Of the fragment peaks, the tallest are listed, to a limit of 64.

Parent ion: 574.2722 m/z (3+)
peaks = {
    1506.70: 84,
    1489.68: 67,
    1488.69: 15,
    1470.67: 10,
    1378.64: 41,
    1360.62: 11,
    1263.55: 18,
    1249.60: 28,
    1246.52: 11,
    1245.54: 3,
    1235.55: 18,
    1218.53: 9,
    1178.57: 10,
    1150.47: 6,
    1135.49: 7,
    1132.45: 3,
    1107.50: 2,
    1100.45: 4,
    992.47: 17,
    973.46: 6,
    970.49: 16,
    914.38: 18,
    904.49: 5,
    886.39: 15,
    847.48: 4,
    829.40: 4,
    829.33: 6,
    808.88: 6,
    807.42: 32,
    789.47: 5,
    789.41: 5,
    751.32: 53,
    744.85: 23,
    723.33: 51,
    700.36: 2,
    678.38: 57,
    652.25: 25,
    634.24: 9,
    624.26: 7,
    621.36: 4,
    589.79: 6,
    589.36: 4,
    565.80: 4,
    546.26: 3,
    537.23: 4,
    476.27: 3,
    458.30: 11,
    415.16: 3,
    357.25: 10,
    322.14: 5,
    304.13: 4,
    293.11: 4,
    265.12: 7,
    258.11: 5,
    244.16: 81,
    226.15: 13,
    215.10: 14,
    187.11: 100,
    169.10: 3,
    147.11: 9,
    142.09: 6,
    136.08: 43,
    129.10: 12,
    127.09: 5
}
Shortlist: no confident match
Measured neutral mass: 1719.795 Da

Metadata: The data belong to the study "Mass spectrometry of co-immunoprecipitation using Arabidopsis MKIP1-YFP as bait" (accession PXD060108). Sample origin: Arabidopsis thaliana. Recorded for this sample: strain: Col-0; extract: anti-YFP co-immunoprecipitate. Enzyme: trypsin. Mass spectrometer used: Q Exactive. Fragment peaks have been charge-reduced to 1+ wherever their charge could be determined.